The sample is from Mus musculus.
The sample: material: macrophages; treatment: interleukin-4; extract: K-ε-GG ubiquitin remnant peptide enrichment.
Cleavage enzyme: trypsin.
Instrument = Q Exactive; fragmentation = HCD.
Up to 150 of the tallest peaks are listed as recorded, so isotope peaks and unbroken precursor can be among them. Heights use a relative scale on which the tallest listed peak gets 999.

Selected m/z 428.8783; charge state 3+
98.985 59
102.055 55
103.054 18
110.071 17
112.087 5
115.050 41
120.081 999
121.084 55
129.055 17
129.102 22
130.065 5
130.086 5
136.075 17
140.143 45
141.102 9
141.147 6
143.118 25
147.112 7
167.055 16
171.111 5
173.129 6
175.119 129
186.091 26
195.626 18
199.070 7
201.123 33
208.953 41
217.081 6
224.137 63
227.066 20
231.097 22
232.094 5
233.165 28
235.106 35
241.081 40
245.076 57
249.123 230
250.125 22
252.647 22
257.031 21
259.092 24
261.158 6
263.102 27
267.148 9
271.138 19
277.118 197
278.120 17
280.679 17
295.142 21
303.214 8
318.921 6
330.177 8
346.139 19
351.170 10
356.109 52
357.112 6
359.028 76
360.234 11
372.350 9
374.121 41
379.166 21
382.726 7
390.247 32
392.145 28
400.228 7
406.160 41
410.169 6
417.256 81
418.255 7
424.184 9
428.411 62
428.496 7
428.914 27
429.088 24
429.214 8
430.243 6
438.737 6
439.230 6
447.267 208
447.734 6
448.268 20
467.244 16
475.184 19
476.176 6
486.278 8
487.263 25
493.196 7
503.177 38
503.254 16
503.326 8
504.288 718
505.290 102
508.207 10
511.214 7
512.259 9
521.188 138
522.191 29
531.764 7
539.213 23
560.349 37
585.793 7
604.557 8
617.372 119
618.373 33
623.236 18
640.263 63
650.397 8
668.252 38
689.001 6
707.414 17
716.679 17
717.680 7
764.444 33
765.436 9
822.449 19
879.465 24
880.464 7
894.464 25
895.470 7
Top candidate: FEEDFISK[GG]R (secure, 99%)
Modifications: a diglycine remnant of ubiquitin on K8
Elemental formula: C57H85N15O19
Protein's organism: Mus musculus
Observed mass: 1283.613 Da
Fragment assignments: 102.06: imm E; 112.09: imm R-NH3; 120.08: imm F; 121.08: imm F iso1; 173.13: int IS-CO; 175.12: y(1); 201.12: int IS; 217.08: int ED-CO; 227.07: int ED-H2O; 231.10: int EE-CO; 233.17: int FI-CO; 235.11: int DF-CO; 241.08: int EE-H2O; 245.08: int ED; 249.12: a(2); 250.13: a(2) iso1; 252.65: y(3)++; 259.09: int EE; 261.16: int FI; 263.10: int DF; 277.12: b(2); 278.12: b(2) iso1; 330.18: int SK[GG]; 356.11: int EED-H2O; 357.11: int EED-H2O iso1; 374.12: int EED; 382.73: y(5)++; 392.15: int EDF; 400.23: y(2)-NH3; 406.16: b(3); 417.26: y(2); 418.26: y(2) iso1; 486.28: y(3)-H2O; 487.26: y(3)-NH3; 493.20: a(4); 503.18: b(4)-H2O; 504.29: y(3); 505.29: y(3) iso1; 521.19: b(4); 522.19: b(4) iso1; 617.37: y(4); 618.37: y(4) iso1; 640.26: a(5); 668.25: b(5); 764.44: y(5); 879.47: y(6); 880.46: y(6) iso1